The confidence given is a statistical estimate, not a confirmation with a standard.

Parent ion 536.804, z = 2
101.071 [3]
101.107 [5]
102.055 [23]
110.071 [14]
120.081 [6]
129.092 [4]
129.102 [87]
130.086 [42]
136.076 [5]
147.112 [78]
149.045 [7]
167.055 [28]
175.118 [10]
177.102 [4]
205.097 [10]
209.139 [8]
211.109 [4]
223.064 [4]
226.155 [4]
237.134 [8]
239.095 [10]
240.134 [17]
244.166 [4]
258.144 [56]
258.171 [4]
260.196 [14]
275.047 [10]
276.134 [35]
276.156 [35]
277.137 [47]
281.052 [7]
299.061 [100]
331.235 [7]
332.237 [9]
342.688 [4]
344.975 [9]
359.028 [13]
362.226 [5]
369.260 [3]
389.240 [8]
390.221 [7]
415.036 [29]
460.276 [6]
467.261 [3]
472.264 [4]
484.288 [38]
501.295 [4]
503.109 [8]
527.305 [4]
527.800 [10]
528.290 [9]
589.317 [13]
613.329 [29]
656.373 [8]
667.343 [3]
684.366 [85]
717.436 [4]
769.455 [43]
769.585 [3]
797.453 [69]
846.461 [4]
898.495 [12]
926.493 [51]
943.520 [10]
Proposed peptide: RIVDEAIEK
Confidence in the match: firm, 99%
Explained intensity: 60%; Backbone bonds with an ion: 6 of 8; Neutral mass: 1071.593 Da
Peak assignments:
101.071 [3] n/a
101.107 [5] K immonium
102.055 [23] E immonium
110.071 [14] n/a
120.081 [6] n/a
129.092 [4] n/a
129.102 [87] y1-H2O
130.086 [42] y1-NH3
136.076 [5] n/a
147.112 [78] y1
149.045 [7] n/a
167.055 [28] n/a
175.118 [10] n/a
177.102 [4] n/a
205.097 [10] n/a
209.139 [8] n/a
211.109 [4] n/a
223.064 [4] n/a
226.155 [4] n/a
237.134 [8] n/a
239.095 [10] n/a
240.134 [17] n/a
244.166 [4] n/a
258.144 [56] y2-H2O
258.171 [4] n/a
260.196 [14] n/a
275.047 [10] n/a
276.134 [35] n/a
276.156 [35] y2
277.137 [47] n/a
281.052 [7] n/a
299.061 [100] n/a
331.235 [7] n/a
332.237 [9] n/a
342.688 [4] b6^2
344.975 [9] n/a
359.028 [13] n/a
362.226 [5] n/a
369.260 [3] b3
389.240 [8] y3
390.221 [7] b7-H2O^2
415.036 [29] n/a
460.276 [6] y4
467.261 [3] b4-NH3
472.264 [4] n/a
484.288 [38] b4
501.295 [4] n/a
503.109 [8] n/a
527.305 [4] n/a
527.800 [10] prec-H2O^2
528.290 [9] prec-NH3^2
589.317 [13] y5
613.329 [29] b5
656.373 [8] a6
667.343 [3] b6-NH3
684.366 [85] b6
717.436 [4] n/a
769.455 [43] a7
769.585 [3] n/a
797.453 [69] b7
846.461 [4] n/a
898.495 [12] y8-H2O
926.493 [51] b8
943.520 [10] n/a

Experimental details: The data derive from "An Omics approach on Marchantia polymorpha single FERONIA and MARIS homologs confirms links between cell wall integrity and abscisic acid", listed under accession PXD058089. The material is from Marchantia polymorpha. Recorded for this sample: run type: fraction series; material: thallus with rhizoids; pooled conditions: Tak-1, Tak-2, Mpfer-1, Mpmri-1; extract: strong cation exchange fractionation; fraction: SCX fraction 8. Protein cleavage by trypsin. For these measurements the instrument was Q Exactive Plus and fragmentation was done by HCD.